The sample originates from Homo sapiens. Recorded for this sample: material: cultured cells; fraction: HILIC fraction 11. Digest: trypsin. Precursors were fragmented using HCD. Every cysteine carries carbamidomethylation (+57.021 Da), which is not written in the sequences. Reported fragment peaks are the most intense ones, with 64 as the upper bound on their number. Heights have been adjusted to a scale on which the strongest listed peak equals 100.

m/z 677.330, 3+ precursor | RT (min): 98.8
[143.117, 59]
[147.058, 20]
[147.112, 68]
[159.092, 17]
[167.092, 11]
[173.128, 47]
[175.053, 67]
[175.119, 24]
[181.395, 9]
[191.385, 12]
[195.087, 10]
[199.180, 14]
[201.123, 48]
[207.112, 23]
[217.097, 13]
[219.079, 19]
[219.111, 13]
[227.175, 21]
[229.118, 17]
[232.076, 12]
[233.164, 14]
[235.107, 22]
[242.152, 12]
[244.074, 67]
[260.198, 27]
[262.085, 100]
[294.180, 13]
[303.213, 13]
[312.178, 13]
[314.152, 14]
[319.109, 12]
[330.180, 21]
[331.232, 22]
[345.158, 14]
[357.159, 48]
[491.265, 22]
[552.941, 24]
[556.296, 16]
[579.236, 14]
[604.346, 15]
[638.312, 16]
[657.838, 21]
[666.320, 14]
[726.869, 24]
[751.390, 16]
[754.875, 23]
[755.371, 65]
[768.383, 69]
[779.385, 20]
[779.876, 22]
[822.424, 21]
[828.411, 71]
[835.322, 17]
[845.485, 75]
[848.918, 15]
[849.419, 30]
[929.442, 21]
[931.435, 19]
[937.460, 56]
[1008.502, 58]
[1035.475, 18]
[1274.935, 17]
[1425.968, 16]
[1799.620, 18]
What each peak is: y1 (147.112), y2 (260.198), y3 (331.232), y4 (491.265), y5 (604.346), y8 (845.485), y13²⁺ (657.838), y15²⁺ (754.875), y16²⁺ (828.411), b1 (175.053), b2 (262.085), b2-H2O (244.074), b3-H2O (357.159), a1 (147.058), int(GAL) (242.152), int(ICA) (345.158)
Candidate sequences:
1. [+43.0058]-MSIFGHSMGGHGALICALK | 0.99
Mods: carbamylation on the N-terminus; Elemental formula: C87H140N26O24S3; Calculated mass: 2028.9696 Da; Intensity explained: 38%; Protein match: S-formylglutathione hydrolase (ESD, P10768); Taxon: Homo sapiens; Precursor neutral mass: 2028.968 Da